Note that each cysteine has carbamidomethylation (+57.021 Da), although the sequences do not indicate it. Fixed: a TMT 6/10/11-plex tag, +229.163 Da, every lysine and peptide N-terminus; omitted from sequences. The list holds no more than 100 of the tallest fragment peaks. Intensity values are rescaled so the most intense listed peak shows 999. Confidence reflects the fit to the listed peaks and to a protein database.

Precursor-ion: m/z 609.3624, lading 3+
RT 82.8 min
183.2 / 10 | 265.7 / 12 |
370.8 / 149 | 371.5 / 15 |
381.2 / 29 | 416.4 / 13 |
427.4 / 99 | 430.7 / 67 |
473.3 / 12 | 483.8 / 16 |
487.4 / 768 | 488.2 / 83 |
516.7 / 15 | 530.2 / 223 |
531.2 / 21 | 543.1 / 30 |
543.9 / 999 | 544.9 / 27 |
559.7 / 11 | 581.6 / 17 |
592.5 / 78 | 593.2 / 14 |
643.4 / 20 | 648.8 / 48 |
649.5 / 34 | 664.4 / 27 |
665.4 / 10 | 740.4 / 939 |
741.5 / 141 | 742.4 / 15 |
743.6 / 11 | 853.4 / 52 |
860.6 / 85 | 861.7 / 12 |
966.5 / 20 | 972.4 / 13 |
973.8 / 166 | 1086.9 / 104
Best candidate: SVTFPVLLPIPGSNR
Estimated confidence: very high
PTMs: only the fixed ones
Elemental formula: C82[13C]4H141N20[15N]O22
Theoretical neutral mass: 1825.0665 Da
Share of listed intensity explained: 86%
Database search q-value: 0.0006
Protein: Trafficking protein, kinesin binding 2 (Trak2, Q6P9N8)
Protein's organism: Mus musculus
Observed mass: 1825.065 Da
Order not shown by the fragments: S1-F4, P11-R15
Annotated peaks: {"b8++": 543.9, "y7": 740.4, "b7++": 487.4, "y5": 530.2, "y7++": 370.8, "y7 M+1": 741.5, "y8++": 427.4, "b6": 860.6, "b9++": 592.5, "b6++": 430.7, "y8": 853.4, "b10++": 648.8, "b5++": 381.2, "b4": 664.4, "y5 M+1": 531.2, "y9": 966.5, "y6": 643.4, "b6 M+1": 861.7, "b4 M+1": 665.4}

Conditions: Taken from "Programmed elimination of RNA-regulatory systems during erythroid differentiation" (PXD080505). The study's record names Homo sapiens and Mus musculus. Sample details: material: sorted blood reticulocytes; method: TMT multiplexed, SPS-MS3 with FAIMS; fraction: BPRP fraction 10. Enzyme: trypsin. Peptide fragmentation: CID. Fragment m/z values are accurate only to about 0.5.